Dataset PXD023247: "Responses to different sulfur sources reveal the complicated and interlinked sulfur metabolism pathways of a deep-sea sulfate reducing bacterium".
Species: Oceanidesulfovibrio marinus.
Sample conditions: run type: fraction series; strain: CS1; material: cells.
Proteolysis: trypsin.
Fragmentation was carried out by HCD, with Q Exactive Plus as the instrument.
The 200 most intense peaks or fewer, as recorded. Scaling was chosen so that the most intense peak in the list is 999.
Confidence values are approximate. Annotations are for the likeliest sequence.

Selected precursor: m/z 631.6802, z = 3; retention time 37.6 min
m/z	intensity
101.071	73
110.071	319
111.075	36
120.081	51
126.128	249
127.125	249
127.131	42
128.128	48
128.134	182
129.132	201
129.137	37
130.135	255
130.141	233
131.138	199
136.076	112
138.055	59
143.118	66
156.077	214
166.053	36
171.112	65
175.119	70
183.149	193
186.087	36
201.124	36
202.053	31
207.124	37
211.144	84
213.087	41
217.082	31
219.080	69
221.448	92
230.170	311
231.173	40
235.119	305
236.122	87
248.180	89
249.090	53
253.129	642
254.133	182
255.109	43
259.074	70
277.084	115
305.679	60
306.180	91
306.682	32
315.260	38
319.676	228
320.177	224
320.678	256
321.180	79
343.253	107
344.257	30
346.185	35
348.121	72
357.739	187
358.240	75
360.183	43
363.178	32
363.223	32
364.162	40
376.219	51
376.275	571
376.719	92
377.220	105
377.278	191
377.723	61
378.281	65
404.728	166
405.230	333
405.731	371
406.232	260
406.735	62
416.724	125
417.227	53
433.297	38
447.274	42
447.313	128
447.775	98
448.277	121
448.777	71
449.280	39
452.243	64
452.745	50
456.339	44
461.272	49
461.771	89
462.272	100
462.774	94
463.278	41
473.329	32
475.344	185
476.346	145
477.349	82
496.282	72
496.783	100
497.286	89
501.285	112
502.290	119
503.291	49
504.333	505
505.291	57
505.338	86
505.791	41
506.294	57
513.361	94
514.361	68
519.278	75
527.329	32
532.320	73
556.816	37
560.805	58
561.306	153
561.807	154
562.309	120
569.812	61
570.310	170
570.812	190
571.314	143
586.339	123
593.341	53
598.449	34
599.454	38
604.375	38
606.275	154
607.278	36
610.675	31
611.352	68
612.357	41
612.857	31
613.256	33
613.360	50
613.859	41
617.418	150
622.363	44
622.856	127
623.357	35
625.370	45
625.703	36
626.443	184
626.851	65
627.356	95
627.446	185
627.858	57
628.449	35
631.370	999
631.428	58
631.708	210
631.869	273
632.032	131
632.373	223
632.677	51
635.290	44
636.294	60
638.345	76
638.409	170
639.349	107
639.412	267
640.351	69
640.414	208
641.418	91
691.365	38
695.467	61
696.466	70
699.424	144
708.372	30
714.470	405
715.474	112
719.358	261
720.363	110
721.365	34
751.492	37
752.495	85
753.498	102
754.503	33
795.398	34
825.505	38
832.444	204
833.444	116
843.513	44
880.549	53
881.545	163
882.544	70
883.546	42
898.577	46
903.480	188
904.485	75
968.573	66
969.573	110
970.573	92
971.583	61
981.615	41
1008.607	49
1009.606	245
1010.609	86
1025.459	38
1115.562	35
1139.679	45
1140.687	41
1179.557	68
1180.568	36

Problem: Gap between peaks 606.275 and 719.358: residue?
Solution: The peaks are 113.083 apart, matching leucine or isoleucine (L/I) with residue mass 113.084.

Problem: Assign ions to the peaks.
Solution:
y1 376.28
y2 447.31
y3 504.33
y4 617.42
y5 714.47
y5++ 357.74
y6 843.51
b3 606.28
b4 719.36
b5 832.44
b6 903.48
b8 1179.56
y6-H2O 825.51
b8-CH4SO 1115.56
a4 691.37
int. AM(ox)E 348.12
whole tag 230.17
reporter ion 126.13
reporter ion 127.13
reporter ion 127.13
reporter ion 128.13
reporter ion 128.13
reporter ion 129.13
reporter ion 129.14
reporter ion 130.14
reporter ion 130.14
reporter ion 131.14
whole tag isotope 231.17
y5++ isotope 358.24
y1 isotope 377.28
y1 2nd isotope 378.28
y3 isotope 505.34
b3 isotope 607.28
y5 isotope 715.47
b4 isotope 720.36
b4 2nd isotope 721.37
b5 isotope 833.44
b6 isotope 904.49
b8 isotope 1180.57

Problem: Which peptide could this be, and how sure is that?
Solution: (tmt)-SC(cam)EILAM(ox)EPLGAK(tmt), firm